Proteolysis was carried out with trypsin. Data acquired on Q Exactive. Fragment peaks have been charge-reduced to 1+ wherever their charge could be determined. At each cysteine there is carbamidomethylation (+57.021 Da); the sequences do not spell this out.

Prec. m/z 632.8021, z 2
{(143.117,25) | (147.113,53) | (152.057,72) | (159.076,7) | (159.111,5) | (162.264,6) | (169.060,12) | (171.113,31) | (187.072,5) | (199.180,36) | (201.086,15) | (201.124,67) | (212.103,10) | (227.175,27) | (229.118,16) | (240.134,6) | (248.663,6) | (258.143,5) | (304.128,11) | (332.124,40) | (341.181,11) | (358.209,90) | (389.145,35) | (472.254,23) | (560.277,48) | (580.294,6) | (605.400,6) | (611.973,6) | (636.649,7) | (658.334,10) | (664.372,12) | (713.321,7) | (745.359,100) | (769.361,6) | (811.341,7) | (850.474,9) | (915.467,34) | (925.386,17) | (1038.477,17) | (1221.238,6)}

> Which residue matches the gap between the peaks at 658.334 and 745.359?
Spacing 87.025 -> serine (S), residue mass 87.032.

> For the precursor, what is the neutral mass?
Applying (m/z − 1.00728) × 2 yields 1263.590 Da.

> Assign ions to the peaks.
147.113 y1
358.209 y3
472.254 y4
658.334 y5
745.359 y6
915.467 y8
187.072 b2
341.181 y3-NH3
169.060 b2-H2O
332.124 b3-H2O
389.145 b4-H2O
159.076 a2
143.117 internal-GL-CO
171.113 internal-GL
201.124 internal-LS
212.103 internal-NP
240.134 internal-GLS-H2O
258.143 internal-GLS

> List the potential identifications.
EGYGLSWNPNK - 99%

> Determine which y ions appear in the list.
y1, y3, y4, y5, y6 and y8.